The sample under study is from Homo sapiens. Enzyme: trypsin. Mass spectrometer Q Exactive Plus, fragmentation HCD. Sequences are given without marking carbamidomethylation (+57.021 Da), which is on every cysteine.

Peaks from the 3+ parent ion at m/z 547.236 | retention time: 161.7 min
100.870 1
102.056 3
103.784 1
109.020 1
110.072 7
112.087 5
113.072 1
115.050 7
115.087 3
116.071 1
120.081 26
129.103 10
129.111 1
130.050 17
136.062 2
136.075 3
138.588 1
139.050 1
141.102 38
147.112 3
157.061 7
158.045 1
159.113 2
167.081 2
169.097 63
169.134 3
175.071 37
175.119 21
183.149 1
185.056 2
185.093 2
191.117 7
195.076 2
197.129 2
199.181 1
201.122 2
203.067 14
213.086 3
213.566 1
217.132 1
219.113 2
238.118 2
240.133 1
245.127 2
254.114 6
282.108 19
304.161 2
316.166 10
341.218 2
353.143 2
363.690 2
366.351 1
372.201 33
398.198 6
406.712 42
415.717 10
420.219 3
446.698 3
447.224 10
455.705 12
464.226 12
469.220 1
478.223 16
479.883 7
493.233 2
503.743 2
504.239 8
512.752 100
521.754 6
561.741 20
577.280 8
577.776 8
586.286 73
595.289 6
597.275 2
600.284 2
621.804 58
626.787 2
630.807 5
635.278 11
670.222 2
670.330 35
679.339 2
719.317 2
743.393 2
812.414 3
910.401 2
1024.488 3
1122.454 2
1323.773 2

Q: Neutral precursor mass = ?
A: From (m/z − 1.00728) × 3 we get 1638.686 Da.

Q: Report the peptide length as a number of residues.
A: The peptide is 13 residues long.

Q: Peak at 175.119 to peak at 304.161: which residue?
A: The interval measures 129.042 and matches glutamate (E), residue mass 129.043.

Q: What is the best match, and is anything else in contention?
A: DSPAFPDS(ph)PWRER
Reliability: 0.99
Next best: nothing close

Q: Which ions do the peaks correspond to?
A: 102.056 -> Imm-E, 112.087 -> Imm-R-NH3, 120.081 -> Imm-F, 141.102 -> int. PA-CO, 167.081 -> int. SP-H2O, 169.097 -> int. PA, 175.071 -> a2, 175.119 -> y1, 185.056 -> b2-H2O, 185.093 -> int. SP, 191.117 -> int. AF-CO, 203.067 -> b2, 213.086 -> int. PD, 217.132 -> int. FP-CO, 219.113 -> int. AF, 245.127 -> int. FP, 282.108 -> b3-H2O, 304.161 -> y2, 316.166 -> int. PAF, 353.143 -> b4-H2O, 363.690 -> y5-NH3^2+, 372.201 -> y5^2+, 406.712 -> y6-H3PO4^2+, 446.698 -> y6-H2O^2+, 455.705 -> y6^2+, 464.226 -> y7-H3PO4^2+, 479.883 -> y11^3+, 512.752 -> y8-H3PO4^2+, 561.741 -> y8^2+, 586.286 -> y9-H3PO4^2+, 597.275 -> b6-H2O, 621.804 -> y10-H3PO4^2+, 635.278 -> y9^2+, 670.330 -> y11-H3PO4^2+, 719.317 -> y11^2+, 743.393 -> y5, 812.414 -> y6-H3PO4, 910.401 -> y6, 1024.488 -> y8-H3PO4